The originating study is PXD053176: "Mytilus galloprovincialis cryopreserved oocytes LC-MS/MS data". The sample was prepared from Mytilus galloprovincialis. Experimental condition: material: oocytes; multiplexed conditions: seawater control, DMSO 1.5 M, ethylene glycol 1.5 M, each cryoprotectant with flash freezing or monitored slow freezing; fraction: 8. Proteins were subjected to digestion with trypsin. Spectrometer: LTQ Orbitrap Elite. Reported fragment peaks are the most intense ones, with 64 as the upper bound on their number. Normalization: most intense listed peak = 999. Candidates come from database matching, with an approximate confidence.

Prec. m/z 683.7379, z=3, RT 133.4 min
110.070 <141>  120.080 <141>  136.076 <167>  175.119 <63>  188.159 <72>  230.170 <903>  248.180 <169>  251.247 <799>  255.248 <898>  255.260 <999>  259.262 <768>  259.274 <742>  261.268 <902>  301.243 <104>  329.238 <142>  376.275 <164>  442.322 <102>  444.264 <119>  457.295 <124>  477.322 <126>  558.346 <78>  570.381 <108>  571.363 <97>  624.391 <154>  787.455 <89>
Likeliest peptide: [TMT6plex]-VDK[TMT6plex]NISFYFTK[TMT6plex]
ID confidence: firm, 99%
Could also be: none
Molecular formula: C89[13C]12H156N17[15N]3O24; Theoretical neutral mass: 2048.1915 Da; Precursor mass error: +0.2 ppm; Backbone bonds with an ion: 7 of 10; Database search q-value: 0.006; Residues the ladder does not order: K3-S6
Explained peaks:
376.275  y(1)
477.322  y(2)
624.391  y(3)
787.455  y(4)
329.238  b(1)
444.264  b(2)
558.346  b(6)^2
301.243  a(1)
120.080  F immonium
136.076  Y immonium
230.170  cleaved tag